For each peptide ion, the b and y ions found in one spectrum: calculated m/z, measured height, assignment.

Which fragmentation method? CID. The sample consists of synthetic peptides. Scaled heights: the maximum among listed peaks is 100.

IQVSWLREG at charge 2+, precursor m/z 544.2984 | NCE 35
974.5054 2% <y8>
883.5148 9% <b7>
846.4468 100% <y7>
747.3784 59% <y6>
727.4138 6% <b6>
660.3464 14% <y5>
614.3297 5% <b5>
506.7823 15% <b8²⁺>
487.7563 9% <y8²⁺>
474.2671 16% <y4>
442.2610 5% <b7²⁺>
428.2504 4% <b4>
423.7271 1% <y7²⁺>
361.1830 15% <y3>
341.2183 16% <b3>
242.1499 42% <b2>

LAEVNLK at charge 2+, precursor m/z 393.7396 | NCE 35
673.3879 100% <y6>
640.3665 6% <b6>
602.3508 31% <y5>
527.2824 1% <b5>
473.3082 1% <y4>
374.2398 12% <y3>
337.1976 3% <y6²⁺>
314.1711 2% <b3>
185.1284 10% <b2>
147.1128 10% <y1>

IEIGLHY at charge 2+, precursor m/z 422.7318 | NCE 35
731.3723 10% <y6>
663.3824 4% <b6>
602.3297 100% <y5>
489.2456 21% <y4>
432.2242 2% <y3>
413.2395 12% <b4>
366.1898 6% <y6²⁺>
356.2180 7% <b3>
332.1949 3% <b6²⁺>
319.1401 3% <y2>
243.1339 60% <b2>
182.0812 4% <y1>

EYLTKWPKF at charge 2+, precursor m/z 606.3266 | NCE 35
1082.6033 3% <y8>
1046.5669 4% <b8>
919.5400 68% <y7>
918.4720 9% <b7>
821.4192 35% <b6>
806.4559 85% <y6>
705.4083 54% <y5>
635.3399 13% <b5>
577.3133 93% <y4>
541.8053 53% <y8²⁺>
523.7871 100% <b8²⁺>
507.2449 24% <b4>
460.2737 43% <y7²⁺>
459.7396 24% <b7²⁺>
411.2133 4% <b6²⁺>
406.1973 56% <b3>
403.7316 6% <y6²⁺>
391.2340 71% <y3>
353.2078 7% <y5²⁺>
294.1812 35% <y2>
293.1132 41% <b2>